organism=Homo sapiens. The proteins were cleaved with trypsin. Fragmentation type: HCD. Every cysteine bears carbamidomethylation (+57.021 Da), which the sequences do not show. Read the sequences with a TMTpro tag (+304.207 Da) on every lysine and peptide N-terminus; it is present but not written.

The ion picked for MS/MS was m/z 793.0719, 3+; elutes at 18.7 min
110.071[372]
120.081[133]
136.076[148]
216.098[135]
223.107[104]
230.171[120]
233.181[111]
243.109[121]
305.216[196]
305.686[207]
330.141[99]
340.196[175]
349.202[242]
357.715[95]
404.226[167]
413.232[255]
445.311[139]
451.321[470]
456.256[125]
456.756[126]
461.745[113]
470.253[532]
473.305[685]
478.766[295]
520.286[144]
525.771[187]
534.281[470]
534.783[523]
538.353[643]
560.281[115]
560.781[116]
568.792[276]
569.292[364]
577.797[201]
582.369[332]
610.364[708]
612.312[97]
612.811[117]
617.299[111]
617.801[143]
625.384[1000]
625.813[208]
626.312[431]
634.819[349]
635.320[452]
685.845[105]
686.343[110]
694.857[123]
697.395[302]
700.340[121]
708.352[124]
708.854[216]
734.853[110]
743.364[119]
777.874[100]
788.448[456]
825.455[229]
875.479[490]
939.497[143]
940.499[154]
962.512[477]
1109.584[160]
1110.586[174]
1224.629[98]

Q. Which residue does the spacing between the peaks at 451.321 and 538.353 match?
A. Here the gap is 87.032, a match for serine (S) with its residue mass of 87.032.

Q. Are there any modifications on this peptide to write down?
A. No, nothing to report.

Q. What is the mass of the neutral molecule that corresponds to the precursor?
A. Computed: 2376.194 Da. Method: (m/z − 1.00728) × 3.

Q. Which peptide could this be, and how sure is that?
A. PAHSQNQSNFSSYSSK
Posterior probability: 99%

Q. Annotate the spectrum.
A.
y3 625.384
b3 610.364
b2 473.305
y2 538.353
b6++ 470.253
b7++ M+1 534.783
y5 875.479
y6 962.512
y1 451.321
b7++ 534.281
y4 788.448
b9++ M+1 635.320
b9-NH3++ 626.312
immonium H 110.071
b8-H2O++ M+1 569.292
b9++ 634.819
a3 582.369
b4 697.395
b8-H2O++ 568.792
b5++ 413.232
b4++ 349.202
b5 825.455
b9-H2O++ 625.813
b3++ 305.686
b8++ 577.797
intact tag 305.216
b7-NH3++ 525.771
b4-H2O++ 340.196
y7 M+1 1110.586
b5-H2O++ 404.226
y7 1109.584
b6 M+1 940.499
immonium Y 136.076
b6 939.497
a2 445.311
internal-SQ 216.098
immonium F 120.081
b10++ 708.352
internal-QN 243.109
y8++ M+1 612.811
internal-SQN 330.141
y8++ 612.312

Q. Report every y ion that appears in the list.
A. y1, y2, y3, y4, y5, y6, y7 and y8.

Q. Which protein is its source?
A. Tight junction protein 1 (TJP1, Q07157), residues 1386 to 1401.